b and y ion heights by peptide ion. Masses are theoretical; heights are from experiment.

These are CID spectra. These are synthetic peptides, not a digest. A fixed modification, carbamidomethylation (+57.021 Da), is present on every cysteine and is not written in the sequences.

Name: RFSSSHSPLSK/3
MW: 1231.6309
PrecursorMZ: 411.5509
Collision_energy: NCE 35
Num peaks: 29
147.113 10 y1
222.644 3 y4++
234.145 13 y2
239.624 1 b4++
266.160 3 y5++
283.140 1 b5++
304.177 1 b2
334.690 23 y6++
347.229 4 y3
351.670 67 b6++
378.206 6 y7++
391.209 6 b3
395.186 100 b7++
421.722 1 y8++
443.712 3 b8++
444.282 62 y4
465.238 1 y9++
478.241 10 b4
500.254 40 b9++
531.314 98 y5
538.772 3 y10++
543.770 52 b10++
565.273 41 b5
668.373 4 y6
702.332 6 b6
755.405 1 y7
789.364 15 b7
929.469 1 y9
1076.537 1 y10

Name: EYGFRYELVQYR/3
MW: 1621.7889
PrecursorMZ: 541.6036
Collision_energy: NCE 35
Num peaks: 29
175.119 3 y1
233.624 7 y3++
283.158 26 y4++
293.113 5 b2
327.156 1 b5++
338.182 23 y2
339.700 24 y5++
404.222 3 y6++
408.687 1 b6++
466.241 100 y3
473.209 1 b7++
485.753 7 y7++
529.751 26 b8++
563.804 22 y8++
565.309 62 y4
579.285 3 b9++
637.338 5 y9++
643.314 2 b10++
653.304 3 b5
665.849 26 y10++
678.393 37 y5
724.846 1 b11++
747.380 2 y11++
807.436 5 y6
816.367 1 b6
945.410 1 b7
970.499 1 y7
1058.494 1 b8
1157.563 1 b9

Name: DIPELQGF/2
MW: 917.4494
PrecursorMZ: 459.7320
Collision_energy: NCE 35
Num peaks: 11
166.086 14 y1
223.108 62 y2
229.118 26 b2
326.171 3 b3
351.166 25 y3
568.298 32 b5
593.293 2 y5
690.346 78 y6
696.356 100 b6
753.378 14 b7
803.430 1 y7

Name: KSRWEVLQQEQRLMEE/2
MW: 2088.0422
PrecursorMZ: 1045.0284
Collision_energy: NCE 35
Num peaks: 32
372.235 3 b3
408.144 1 y3
514.288 8 b8++
521.228 1 y4
558.315 1 b4
578.317 2 b9++
652.319 4 y10++
677.329 1 y5
687.357 7 b5
766.375 14 y12++
786.426 14 b6
805.387 4 y6
841.460 14 b13++
859.414 12 y13++
899.510 7 b7
906.981 28 b14++
934.430 6 y7
937.465 7 y14++
971.502 100 b15++
980.981 10 y15++
1027.568 50 b8
1062.488 2 y8
1155.627 2 b9
1190.547 3 y9
1284.670 5 b10
1303.631 7 y10
1402.699 1 y11
1412.728 2 b11
1531.742 1 y12
1568.829 2 b12
1717.821 1 y13
1812.954 2 b14

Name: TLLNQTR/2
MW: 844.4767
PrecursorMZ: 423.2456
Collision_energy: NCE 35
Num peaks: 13
175.119 2 y1
215.139 34 b2
276.167 7 y2
316.180 9 y5++
328.223 9 b3
372.722 2 y6++
404.225 5 y3
442.266 1 b4
518.268 27 y4
570.325 2 b5
631.352 100 y5
671.372 1 b6
744.436 1 y6

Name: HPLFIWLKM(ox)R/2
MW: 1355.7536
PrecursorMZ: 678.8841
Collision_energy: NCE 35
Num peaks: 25
235.119 24 b2
304.681 1 b5++
322.154 2 y2
348.203 2 b3
375.210 1 y5++
431.752 1 y6++
450.249 2 y3
454.263 1 b7++
495.271 2 b4
505.286 4 y7++
518.311 1 b8++
561.828 9 y8++
563.333 5 y4
591.828 2 b9++
608.355 7 b5
610.355 100 y9++
749.413 10 y5
794.435 2 b6
862.497 6 y6
907.519 3 b7
1009.565 20 y7
1035.614 2 b8
1122.649 42 y8
1182.649 1 b9
1219.702 5 y9